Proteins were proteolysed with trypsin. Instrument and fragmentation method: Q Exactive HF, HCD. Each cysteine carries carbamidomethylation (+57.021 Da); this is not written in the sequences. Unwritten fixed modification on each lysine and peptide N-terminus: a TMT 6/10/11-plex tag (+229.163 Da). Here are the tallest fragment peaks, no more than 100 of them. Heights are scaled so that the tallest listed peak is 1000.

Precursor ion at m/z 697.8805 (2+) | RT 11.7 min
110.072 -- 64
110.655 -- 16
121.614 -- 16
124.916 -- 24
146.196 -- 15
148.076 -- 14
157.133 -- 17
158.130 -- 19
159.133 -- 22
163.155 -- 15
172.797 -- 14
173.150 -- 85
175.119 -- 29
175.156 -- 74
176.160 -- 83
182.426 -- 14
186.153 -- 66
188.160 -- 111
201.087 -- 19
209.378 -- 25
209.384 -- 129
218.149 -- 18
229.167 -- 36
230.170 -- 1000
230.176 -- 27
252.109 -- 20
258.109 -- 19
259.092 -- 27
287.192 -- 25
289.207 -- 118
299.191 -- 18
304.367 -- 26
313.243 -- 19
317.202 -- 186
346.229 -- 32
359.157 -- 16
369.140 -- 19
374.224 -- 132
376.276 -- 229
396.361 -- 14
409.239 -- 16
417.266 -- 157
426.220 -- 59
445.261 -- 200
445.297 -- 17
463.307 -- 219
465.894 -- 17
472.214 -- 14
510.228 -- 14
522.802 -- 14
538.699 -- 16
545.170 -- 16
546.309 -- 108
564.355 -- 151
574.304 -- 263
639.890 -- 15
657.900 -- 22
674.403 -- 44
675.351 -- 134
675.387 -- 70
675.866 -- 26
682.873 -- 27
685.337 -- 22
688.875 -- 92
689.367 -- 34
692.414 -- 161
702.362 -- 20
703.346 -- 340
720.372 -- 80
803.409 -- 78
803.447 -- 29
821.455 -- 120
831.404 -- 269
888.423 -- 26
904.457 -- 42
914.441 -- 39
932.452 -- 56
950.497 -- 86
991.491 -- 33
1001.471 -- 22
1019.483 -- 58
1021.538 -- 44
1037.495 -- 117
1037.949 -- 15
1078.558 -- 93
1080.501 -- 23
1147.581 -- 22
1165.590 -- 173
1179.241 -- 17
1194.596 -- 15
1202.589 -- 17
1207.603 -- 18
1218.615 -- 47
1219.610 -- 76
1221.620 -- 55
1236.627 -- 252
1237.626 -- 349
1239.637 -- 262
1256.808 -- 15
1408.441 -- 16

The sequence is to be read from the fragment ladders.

The precursor ion at m/z 697.8805 carries charge 2+, so its neutral mass is 1393.746 Da.

y fragments, read from the C-terminus, starting with one water and one proton (19.018):
y1 376.276: +357.258 = K(+229.16)
y2 463.307: +87.031 = S
y3 564.355: +101.048 = T
y4 692.414: +128.059 = Q
y5 821.455: +129.041 = E
y6 950.497: +129.042 = E
y7 1021.538: +71.041 = A
y8 1078.558: +57.020 = G
Gap between the last y ion and the whole peptide (MH+): 316.20 = S with the terminal +229.16

b ladder from the N-terminus, baseline proton = 1.007:
b1 317.202: +316.195 = S with the terminal +229.16
b2 374.224: +57.022 = G
b3 445.261: +71.037 = A
b4 574.304: +129.043 = E
b5 703.346: +129.042 = E
b6 831.404: +128.058 = Q
b7 932.452: +101.048 = T
b8 1019.483: +87.031 = S
Subtract the last b ion from the whole peptide (MH+, less water): 357.26 = K(+229.16)

The matched peptide reads SGAEEQTSK and has a calculated mass of 1393.745 Da.

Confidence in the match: 99%
Peak annotations: 201.087 is int. AE | 230.170 is tag ion | 258.109 is int. EQ | 259.092 is int. EE | 289.207 is a1+ | 317.202 is b1+ | 346.229 is a2+ | 359.157 is int. EQT | 374.224 is b2+ | 376.276 is y1+ | 417.266 is a3+ | 445.261 is b3+ | 445.297 is y2-H2O+ | 463.307 is y2+ | 546.309 is a4+ | 564.355 is y3+ | 574.304 is b4+ | 674.403 is y4-H2O+ | 675.351 is a5+ | 675.387 is y4-NH3+ | 685.337 is b5-H2O+ | 688.875 is parent-H2O++ | 689.367 is parent-NH3++ | 692.414 is y4+ | 703.346 is b5+ | 803.409 is a6+ | 803.447 is y5-H2O+ | 821.455 is y5+ | 831.404 is b6+ | 904.457 is a7+ | 914.441 is b7-H2O+ | 932.452 is b7+ | 950.497 is y6+ | 991.491 is a8+ | 1001.471 is b8-H2O+ | 1019.483 is b8+ | 1021.538 is y7+ | 1078.558 is y8+